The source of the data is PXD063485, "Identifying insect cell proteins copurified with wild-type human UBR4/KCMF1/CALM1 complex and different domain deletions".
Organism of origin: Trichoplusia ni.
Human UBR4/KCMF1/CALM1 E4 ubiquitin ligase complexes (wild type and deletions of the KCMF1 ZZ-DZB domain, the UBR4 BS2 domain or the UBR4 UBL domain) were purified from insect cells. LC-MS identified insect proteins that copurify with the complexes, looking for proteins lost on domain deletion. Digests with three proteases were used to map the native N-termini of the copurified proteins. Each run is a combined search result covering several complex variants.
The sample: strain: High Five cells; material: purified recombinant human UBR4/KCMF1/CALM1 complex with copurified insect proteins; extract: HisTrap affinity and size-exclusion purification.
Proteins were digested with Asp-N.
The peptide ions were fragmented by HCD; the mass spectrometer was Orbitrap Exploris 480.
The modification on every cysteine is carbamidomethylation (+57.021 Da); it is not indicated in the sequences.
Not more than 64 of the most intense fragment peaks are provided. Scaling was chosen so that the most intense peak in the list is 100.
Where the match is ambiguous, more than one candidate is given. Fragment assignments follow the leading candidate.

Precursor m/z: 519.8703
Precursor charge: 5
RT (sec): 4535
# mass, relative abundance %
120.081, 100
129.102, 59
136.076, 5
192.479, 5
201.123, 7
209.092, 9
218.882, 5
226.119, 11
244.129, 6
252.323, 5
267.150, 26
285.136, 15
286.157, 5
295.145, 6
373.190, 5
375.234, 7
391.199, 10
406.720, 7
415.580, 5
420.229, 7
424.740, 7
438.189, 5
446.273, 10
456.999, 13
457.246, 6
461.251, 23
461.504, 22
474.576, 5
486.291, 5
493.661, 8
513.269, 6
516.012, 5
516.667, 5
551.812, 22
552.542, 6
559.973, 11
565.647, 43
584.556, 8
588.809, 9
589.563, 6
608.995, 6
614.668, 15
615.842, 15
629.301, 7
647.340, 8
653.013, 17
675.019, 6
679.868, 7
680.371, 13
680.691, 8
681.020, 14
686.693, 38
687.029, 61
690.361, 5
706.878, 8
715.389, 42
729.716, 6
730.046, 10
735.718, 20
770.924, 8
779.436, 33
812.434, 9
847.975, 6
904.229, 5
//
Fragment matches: 461.251 -> y5; 486.291 -> y9++; 551.812 -> y10++; 615.842 -> y11++; 679.868 -> y12++; 715.389 -> y13++; 779.436 -> y14++; 847.975 -> y15++; 565.647 -> y15+++; 614.668 -> y16+++; 653.013 -> y17+++; 686.693 -> y18+++; 735.718 -> y19+++; 244.129 -> b2; 391.199 -> b3; 706.878 -> y13-NH3++; 770.924 -> y14-NH3++; 226.119 -> b2-H2O; 373.190 -> b3-H2O; 201.123 -> internal LS; 267.150 -> internal FF-CO; 285.136 -> internal FH; 295.145 -> internal FF; 120.081 -> F immonium; 687.029 -> y18+++ 13C
Proposed sequence: DKFFTDFHKAQQMRLQLSRGAA
Probability: 99%
Could also be: none found
Error: -1.0 ppm
Cleavages seen: 13 of 21
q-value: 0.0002
Protein match: CCR4-NOT transcription complex subunit 4 (LOC113498099, A0A7E5VZN5)